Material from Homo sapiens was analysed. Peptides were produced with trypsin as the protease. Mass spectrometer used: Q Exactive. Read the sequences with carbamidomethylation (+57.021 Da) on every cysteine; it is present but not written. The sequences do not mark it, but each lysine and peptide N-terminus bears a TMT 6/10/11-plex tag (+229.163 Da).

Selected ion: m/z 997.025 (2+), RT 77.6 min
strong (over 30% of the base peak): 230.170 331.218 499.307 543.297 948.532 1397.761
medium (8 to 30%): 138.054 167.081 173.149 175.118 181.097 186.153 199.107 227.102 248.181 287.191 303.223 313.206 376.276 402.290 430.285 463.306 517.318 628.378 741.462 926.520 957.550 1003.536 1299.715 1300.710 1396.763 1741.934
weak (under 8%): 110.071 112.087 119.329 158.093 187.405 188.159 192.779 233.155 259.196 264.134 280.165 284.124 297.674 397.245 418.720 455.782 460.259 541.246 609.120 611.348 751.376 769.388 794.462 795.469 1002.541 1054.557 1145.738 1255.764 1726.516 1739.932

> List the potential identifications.
  TVS(+79.97)PPTVCTIPTVVGR: 95%

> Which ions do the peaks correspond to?
112.087 = immonium R-NH3, 158.093 = y1-NH3, 175.118 = y1, 230.170 = cleaved tag, 303.223 = a1, 331.218 = b1, 397.245 = int(PTVV), 402.290 = a2, 430.285 = b2, 499.307 = b3-H3PO4, 611.348 = y6-NH3, 628.378 = y6, 741.462 = y7, 794.462 = b6-H3PO4, 1002.541 = y9, 1003.536 = y9 iso1, 1299.715 = y12, 1300.710 = y12 iso1, 1396.763 = y13

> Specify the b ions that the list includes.
b1 and b2.

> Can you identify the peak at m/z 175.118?
The peak at m/z 175.118 is the ion y1, which here means the last residue (R), charge 1+.